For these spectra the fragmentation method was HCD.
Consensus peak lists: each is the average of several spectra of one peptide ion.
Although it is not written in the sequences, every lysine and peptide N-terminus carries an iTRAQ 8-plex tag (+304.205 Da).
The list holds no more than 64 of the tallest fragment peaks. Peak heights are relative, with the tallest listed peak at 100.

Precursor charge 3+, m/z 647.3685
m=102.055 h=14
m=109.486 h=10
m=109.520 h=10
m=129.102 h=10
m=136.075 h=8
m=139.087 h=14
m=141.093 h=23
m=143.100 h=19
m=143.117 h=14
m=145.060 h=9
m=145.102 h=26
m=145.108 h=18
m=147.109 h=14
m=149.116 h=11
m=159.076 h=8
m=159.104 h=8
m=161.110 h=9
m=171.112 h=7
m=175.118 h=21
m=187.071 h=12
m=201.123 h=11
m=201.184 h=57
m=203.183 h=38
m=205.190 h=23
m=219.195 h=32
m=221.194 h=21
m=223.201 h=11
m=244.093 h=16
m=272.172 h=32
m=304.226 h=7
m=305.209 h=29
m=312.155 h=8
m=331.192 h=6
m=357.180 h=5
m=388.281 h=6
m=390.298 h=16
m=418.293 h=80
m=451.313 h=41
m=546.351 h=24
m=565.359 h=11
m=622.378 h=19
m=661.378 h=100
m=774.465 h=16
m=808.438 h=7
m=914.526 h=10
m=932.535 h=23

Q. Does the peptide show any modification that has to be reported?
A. Modifications to report: none.

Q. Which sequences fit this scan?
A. IQDLTGLSGEGNK
ID confidence: 0.99

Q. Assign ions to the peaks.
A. immonium E = 102.055, int(GEG) = 244.093, intact tag = 305.209, int(QDL) = 357.180, a1 = 390.298, b1 = 418.293, y1 = 451.313, b2 = 546.351, y2 = 565.359, y3 = 622.378, b3 = 661.378, b4 = 774.465, y5 = 808.438, b6-H2O = 914.526, b6 = 932.535

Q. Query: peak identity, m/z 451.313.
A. You are looking at y1 at m/z 451.313, which corresponds to the last residue (K), charge 1+.

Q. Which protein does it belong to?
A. Stearoyl-[acyl-carrier-protein] 9-desaturase 7, chloroplastic (FAB2, O22832), residues 348 to 360.